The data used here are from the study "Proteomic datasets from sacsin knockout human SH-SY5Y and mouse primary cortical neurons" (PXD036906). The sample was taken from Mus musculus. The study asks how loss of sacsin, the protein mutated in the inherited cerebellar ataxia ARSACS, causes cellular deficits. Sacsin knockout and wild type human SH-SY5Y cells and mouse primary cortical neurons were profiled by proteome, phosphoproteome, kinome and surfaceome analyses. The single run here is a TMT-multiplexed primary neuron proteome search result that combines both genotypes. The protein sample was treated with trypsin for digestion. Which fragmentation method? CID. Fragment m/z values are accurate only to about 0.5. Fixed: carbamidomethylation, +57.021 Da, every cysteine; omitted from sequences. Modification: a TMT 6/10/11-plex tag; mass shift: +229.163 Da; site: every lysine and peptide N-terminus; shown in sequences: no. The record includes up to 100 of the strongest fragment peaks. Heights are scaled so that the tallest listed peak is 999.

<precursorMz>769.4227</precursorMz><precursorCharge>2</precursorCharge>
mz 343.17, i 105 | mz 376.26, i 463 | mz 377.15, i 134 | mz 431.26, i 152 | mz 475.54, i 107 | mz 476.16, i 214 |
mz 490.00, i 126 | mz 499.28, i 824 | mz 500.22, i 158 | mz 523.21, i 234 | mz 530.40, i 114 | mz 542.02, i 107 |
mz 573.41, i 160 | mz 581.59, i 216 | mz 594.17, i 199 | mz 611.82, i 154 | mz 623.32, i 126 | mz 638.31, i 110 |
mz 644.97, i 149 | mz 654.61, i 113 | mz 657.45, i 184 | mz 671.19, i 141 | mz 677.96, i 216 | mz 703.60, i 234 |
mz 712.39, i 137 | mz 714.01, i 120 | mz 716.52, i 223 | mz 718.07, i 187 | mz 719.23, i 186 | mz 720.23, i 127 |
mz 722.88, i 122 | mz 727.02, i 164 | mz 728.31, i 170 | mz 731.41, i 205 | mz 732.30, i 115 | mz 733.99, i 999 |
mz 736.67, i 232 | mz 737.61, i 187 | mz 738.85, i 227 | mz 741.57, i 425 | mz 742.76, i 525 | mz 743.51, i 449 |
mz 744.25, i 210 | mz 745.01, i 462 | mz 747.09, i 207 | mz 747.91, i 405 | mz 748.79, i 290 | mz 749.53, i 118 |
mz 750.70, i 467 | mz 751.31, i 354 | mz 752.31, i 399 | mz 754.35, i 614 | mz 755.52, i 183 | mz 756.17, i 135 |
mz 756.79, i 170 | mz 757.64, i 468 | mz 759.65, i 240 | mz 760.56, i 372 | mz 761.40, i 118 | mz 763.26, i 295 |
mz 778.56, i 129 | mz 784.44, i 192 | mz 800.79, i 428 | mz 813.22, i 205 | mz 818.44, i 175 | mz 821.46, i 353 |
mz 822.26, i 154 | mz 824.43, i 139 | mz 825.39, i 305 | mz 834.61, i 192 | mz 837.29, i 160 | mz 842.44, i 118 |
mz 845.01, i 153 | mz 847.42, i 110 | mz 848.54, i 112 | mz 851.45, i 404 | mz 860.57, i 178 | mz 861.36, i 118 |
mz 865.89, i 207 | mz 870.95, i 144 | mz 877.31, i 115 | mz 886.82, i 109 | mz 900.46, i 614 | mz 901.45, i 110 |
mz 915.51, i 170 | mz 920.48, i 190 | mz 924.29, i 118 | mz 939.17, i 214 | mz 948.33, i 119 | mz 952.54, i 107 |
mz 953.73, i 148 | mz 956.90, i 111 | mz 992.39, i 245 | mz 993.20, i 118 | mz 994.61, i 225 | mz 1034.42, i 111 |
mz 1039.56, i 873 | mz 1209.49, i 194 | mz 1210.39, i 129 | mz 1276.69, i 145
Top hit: VFFMAVDGVAPR [strong, 90%]
Modified residues: only the fixed ones | Precursor error: -1.1 ppm | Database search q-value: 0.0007 | From protein: 5'-3' exoribonuclease 1 (Xrn1, P97789) | Position in protein: 80-91 | Protein's organism: Mus musculus
Assignments:
y3: 343.17
y5: 499.28
y8: 784.44
y9: 915.51
y11: 1209.49
b2: 476.16
b3: 623.32
b4: 754.35
b5: 825.39
b7: 1039.56
prec-H2O 2+: 760.56
y5 13C: 500.22
b4 13C: 755.52
y11 13C: 1210.39